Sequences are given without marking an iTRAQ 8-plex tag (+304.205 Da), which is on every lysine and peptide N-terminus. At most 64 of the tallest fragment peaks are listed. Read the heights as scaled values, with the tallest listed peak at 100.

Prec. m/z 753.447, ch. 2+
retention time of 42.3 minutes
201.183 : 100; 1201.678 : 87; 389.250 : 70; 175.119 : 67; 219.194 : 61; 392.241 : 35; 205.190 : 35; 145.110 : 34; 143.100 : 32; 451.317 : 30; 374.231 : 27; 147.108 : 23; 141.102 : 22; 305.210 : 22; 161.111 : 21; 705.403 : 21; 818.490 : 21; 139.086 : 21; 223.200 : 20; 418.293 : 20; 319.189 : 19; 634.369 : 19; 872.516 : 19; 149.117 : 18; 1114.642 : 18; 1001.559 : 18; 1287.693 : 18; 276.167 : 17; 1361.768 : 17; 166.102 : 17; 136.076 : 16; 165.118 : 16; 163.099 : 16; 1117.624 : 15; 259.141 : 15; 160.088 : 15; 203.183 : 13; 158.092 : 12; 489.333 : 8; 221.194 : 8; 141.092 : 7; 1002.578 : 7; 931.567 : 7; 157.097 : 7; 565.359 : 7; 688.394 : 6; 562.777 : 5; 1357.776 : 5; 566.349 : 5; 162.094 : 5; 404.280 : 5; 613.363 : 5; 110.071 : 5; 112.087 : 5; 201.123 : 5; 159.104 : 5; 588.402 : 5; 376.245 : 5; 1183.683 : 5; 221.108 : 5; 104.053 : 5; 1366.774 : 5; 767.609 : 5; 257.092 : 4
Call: SIEALLADLTR [firm]
Modified residues: only the fixed ones
Chemical formula: C59[13C]7H116N17[15N]O21
Theoretical neutral mass: 1504.8768 Da
Intensity explained: 32%
Bond coverage: 9 of 10
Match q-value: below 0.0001
Order not shown by the fragments: A7-D8
Annotated peaks:
201.183 : 100 (unassigned); 1201.678 : 87 (unassigned); 389.250 : 70 (y3); 175.119 : 67 (y1); 219.194 : 61 (unassigned); 392.241 : 35 (b1); 205.190 : 35 (unassigned); 145.110 : 34 (unassigned); 143.100 : 32 (unassigned); 451.317 : 30 (unassigned); 374.231 : 27 (unassigned); 147.108 : 23 (unassigned); 141.102 : 22 (unassigned); 305.210 : 22 (intact tag); 161.111 : 21 (unassigned); 705.403 : 21 (b4); 818.490 : 21 (b5); 139.086 : 21 (unassigned); 223.200 : 20 (unassigned); 418.293 : 20 (unassigned); 319.189 : 19 (unassigned); 634.369 : 19 (b3); 872.516 : 19 (y8); 149.117 : 18 (unassigned); 1114.642 : 18 (y10); 1001.559 : 18 (y9); 1287.693 : 18 (unassigned); 276.167 : 17 (y2); 1361.768 : 17 (unassigned); 166.102 : 17 (unassigned); 136.076 : 16 (unassigned); 165.118 : 16 (unassigned); 163.099 : 16 (unassigned); 1117.624 : 15 (b8); 259.141 : 15 (y2-NH3); 160.088 : 15 (unassigned); 203.183 : 13 (unassigned); 158.092 : 12 (y1-NH3); 489.333 : 8 (unassigned); 221.194 : 8 (unassigned); 141.092 : 7 (unassigned); 1002.578 : 7 (unassigned); 931.567 : 7 (b6); 157.097 : 7 (unassigned); 565.359 : 7 (unassigned); 688.394 : 6 (y6); 562.777 : 5 (unassigned); 1357.776 : 5 (unassigned); 566.349 : 5 (unassigned); 162.094 : 5 (unassigned); 404.280 : 5 (unassigned); 613.363 : 5 (unassigned); 110.071 : 5 (unassigned); 112.087 : 5 (immonium R-NH3); 201.123 : 5 (unassigned); 159.104 : 5 (unassigned); 588.402 : 5 (unassigned); 376.245 : 5 (unassigned); 1183.683 : 5 (unassigned); 221.108 : 5 (unassigned); 104.053 : 5 (unassigned); 1366.774 : 5 (unassigned); 767.609 : 5 (unassigned); 257.092 : 4 (unassigned)

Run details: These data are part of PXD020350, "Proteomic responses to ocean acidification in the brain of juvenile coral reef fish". Taxonomy: Acanthochromis polyacanthus. Conditions of this sample: material: whole brain; time: juvenile, 5 weeks old; extract: protein, tryptic peptides, SCX fractionated; mixed channels: control and elevated CO2 (short-term, long-term, inter-generational) for sensitive and tolerant parental phenotypes. Proteolysis was carried out with trypsin. Instrument: Q Exactive HF.